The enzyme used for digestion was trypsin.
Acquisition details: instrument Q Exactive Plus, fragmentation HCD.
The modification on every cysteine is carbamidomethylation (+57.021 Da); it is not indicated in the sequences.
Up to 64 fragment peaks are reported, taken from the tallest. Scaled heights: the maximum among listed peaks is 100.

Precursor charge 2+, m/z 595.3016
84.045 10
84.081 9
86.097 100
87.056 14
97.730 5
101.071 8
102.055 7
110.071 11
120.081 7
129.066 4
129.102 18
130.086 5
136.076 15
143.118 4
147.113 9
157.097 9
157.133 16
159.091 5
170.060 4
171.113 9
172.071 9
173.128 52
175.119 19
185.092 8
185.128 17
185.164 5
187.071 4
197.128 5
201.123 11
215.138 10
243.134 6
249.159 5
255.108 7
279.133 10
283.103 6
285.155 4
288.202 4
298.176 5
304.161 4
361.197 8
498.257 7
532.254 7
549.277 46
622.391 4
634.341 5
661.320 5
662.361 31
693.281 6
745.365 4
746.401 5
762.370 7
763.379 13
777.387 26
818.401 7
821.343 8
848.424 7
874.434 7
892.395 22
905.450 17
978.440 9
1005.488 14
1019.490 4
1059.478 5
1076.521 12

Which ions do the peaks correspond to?
86.10 immonium L/I, 87.06 immonium N, 101.07 internal GA-CO, 129.07 internal GA, 136.08 immonium Y, 143.12 a2, 171.11 b2, 172.07 internal GN, 175.12 y1, 187.07 internal AD, 285.16 b3, 532.25 y4-NH3, 549.28 y4, 662.36 y5, 777.39 y6, 848.42 y7, 905.45 y8, 1019.49 y9, 1059.48 y10-NH3

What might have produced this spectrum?
LGNGADLPNYR
Match probability: 99%
Also possible: none in contention

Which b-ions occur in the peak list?
b2 and b3.

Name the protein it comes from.
Nuclear migration protein nudC (Nudc, O35685), residues 164 to 174.